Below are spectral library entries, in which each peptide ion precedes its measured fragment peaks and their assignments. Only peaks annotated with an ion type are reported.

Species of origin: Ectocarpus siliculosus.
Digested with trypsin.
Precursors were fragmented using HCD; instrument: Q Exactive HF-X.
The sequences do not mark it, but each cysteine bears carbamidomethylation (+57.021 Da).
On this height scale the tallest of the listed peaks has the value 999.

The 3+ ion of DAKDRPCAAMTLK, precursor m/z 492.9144
(104.05,49) = imm(M)
(129.10,999) = y1-H2O
(130.09,271) = y1-NH3
(147.11,363) = y1
(159.08,190) = a2
(187.07,44) = b2
(242.19,42) = y2-H2O
(260.20,66) = y2
(430.89,49) = y11+++
(454.57,102) = y12+++
(486.92,40) = precursor-H2O+++
(524.28,31) = y9++
(558.75,46) = b10++
(572.78,21) = y10-H2O++
(573.29,22) = y10-H2O++ M+1
(581.79,179) = y10++
(600.27,52) = b11-H2O++
(637.33,25) = y11-NH3++
(645.84,168) = y11++
(985.45,21) = b9
Estimated confidence: very high, 99%

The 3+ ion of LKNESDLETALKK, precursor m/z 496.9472
(129.10,999) = y1-H2O
(130.09,119) = y1-NH3
(147.11,260) = y1
(242.19,73) = b2
(275.21,56) = y2
(344.17,55) = b6++
(388.29,44) = y3
(459.33,60) = y4
(485.28,51) = b4
(560.38,171) = y5
(624.33,87) = y11++
(687.33,145) = b6
(689.43,100) = y6
(800.41,56) = b7
Estimated confidence: very high, 99%

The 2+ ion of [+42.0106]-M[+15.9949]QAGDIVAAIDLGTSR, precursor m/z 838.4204
(143.12,276) = VA-CO internal
(171.11,362) = VA internal
(175.12,265) = y1
(185.16,131) = IV-CO internal
(190.05,538) = b1
(200.10,200) = QA internal
(213.16,102) = IV internal
(318.11,634) = b2
(372.15,625) = QAGD internal
(389.15,521) = b3
(420.22,211) = y4
(446.17,190) = b4
(533.31,328) = y5
(561.20,700) = b5
(648.33,462) = y6
(674.28,310) = b6
(734.89,131) = y15-H2O++
(761.41,231) = y7
(773.35,126) = b7
(832.45,391) = y8
(903.49,999) = y9
(1002.56,788) = y10
(1115.64,294) = y11
(1230.65,209) = y12
(1287.68,489) = y13
(1358.71,178) = y14
Estimated confidence: very high, 99%

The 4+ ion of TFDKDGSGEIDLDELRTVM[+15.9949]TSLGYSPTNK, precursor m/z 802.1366
(221.13,431) = a2
(229.12,106) = ID internal
(244.13,77) = y2-NH3
(249.12,160) = b2
(261.16,119) = y2
(442.23,75) = y4-NH3
(459.26,446) = y4
(469.20,118) = b9++
(546.29,293) = y5
(574.25,77) = b11-H2O++
(583.25,149) = b11++
(607.27,90) = b5
(709.35,229) = y6
(766.37,999) = y7
(862.43,96) = y8-NH3
(879.46,387) = y8
(896.42,86) = b16++
(906.96,136) = y16++
(937.39,504) = b9
(946.96,123) = b17++
(955.46,67) = y17-H2O++
(964.47,356) = y17++
(987.48,106) = b18-H2O++
(989.01,81) = y18-CH4SO++
(996.48,220) = b18++
(1021.02,163) = y18++
(1046.53,89) = y19-CH4SO++
(1050.48,149) = b10
(1067.54,101) = y10
(1069.52,77) = y19-H2O++
(1070.00,141) = b19++
(1078.53,276) = y19++
(1155.04,119) = b21-H2O++
(1155.54,208) = b21-H2O++ M+1
(1165.50,355) = b11
Estimated confidence: very high, 99%

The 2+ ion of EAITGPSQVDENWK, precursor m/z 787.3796
(129.10,646) = y1-H2O
(130.09,93) = y1-NH3
(147.11,234) = y1
(155.08,124) = GP internal
(159.08,99) = TG internal
(159.09,70) = imm(W)
(173.09,257) = a2
(183.08,174) = b2-H2O
(185.09,113) = PS internal
(187.14,111) = IT-CO internal
(201.09,999) = b2
(215.14,198) = IT internal
(286.18,68) = a3
(296.16,136) = b3-H2O
(313.15,72) = PSQ internal
(314.17,219) = b3
(333.19,111) = y2
(397.21,197) = b4-H2O
(415.22,130) = b4
(447.24,128) = y3
(543.25,69) = y9-NH3++
(551.76,380) = y9++
(576.28,162) = y4
(580.27,186) = y10++
(630.79,135) = y11++
(691.30,297) = y5
(790.37,219) = y6
(918.42,112) = y7
(1005.46,153) = y8
(1102.52,516) = y9
(1159.54,603) = y10
(1260.58,460) = y11
Estimated confidence: very high, 99%